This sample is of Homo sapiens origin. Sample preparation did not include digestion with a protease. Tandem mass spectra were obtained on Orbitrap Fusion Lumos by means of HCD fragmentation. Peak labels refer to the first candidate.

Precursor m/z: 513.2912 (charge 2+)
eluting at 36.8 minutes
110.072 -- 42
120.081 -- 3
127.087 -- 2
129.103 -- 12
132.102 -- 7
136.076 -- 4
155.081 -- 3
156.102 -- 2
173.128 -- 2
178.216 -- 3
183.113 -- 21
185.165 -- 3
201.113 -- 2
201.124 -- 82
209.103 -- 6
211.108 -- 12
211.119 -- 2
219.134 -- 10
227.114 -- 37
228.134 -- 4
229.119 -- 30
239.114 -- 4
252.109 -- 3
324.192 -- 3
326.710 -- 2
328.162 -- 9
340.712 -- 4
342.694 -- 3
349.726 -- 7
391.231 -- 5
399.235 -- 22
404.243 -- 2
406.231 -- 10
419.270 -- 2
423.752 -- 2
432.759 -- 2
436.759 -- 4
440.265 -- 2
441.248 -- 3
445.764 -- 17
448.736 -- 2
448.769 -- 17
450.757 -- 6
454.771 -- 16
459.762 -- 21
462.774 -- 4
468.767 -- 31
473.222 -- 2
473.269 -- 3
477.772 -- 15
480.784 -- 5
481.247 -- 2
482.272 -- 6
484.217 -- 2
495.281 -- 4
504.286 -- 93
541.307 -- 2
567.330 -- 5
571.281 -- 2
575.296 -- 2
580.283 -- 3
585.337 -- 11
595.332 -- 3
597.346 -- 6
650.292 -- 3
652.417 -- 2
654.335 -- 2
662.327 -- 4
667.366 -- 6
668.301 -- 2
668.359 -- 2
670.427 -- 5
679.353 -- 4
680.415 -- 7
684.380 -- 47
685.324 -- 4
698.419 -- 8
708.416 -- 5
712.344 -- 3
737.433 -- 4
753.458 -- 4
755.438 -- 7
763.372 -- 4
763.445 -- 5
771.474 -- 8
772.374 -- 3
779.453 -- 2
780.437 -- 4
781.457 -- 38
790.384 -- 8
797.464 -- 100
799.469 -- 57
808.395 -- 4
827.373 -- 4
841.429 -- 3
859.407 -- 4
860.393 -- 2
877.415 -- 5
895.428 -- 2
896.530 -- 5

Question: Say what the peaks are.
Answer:
110.072	imm H
201.124	a2
209.103	y2-H2O
211.108	b2-H2O
211.119	int TH-CO
227.114	y2
229.119	b2
239.114	int TH
324.192	b3-H2O
328.162	y3
340.712	b6-H2O++
342.694	y6++
391.231	b7-H2O++
399.235	y7++
441.248	y4
448.769	y8++
459.762	b8-H2O++
468.767	b8++
504.286	parent-H2O++
567.330	b5-H2O
585.337	b5
597.346	y5
670.427	a6
680.415	b6-H2O
684.380	y6
698.419	b6
771.474	a7
779.453	y7-H2O
780.437	y7-NH3
781.457	b7-H2O
797.464	y7
799.469	b7
896.530	y8

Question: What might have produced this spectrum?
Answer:
1. EVISRITHA 0.99

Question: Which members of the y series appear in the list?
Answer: y2, y3, y4, y5, y6, y7 and y8.